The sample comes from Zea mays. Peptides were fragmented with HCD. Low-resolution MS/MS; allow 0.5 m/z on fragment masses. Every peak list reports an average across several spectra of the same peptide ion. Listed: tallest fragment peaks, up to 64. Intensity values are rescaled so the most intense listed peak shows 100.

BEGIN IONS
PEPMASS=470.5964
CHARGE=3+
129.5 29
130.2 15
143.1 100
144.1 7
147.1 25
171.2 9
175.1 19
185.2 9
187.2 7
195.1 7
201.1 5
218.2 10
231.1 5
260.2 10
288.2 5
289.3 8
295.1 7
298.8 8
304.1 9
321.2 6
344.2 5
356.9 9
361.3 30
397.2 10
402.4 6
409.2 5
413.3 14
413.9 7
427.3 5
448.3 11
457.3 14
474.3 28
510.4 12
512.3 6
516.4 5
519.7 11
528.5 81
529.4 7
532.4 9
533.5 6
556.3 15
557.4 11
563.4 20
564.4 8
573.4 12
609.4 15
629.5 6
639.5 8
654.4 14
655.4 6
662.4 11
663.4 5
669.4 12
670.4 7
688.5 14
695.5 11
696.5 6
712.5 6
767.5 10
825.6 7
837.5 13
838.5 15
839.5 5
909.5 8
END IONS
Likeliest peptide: TTGHIVIDVLGER
Probability correct: 99%
Modified residues: none | Theoretical neutral mass: 1408.7674 Da | Bond coverage: 9 of 12
Interpreted peaks: 175.1 [y1], 185.2 [b2-H2O], 260.2 [b3], 344.2 [y3-NH3], 361.3 [y3], 397.2 [b4], 474.3 [y4], 510.4 [b5], 516.4 [b10-H2O^2], 556.3 [y5-NH3], 573.4 [y5], 609.4 [b6], 688.5 [y6], 837.5 [b8]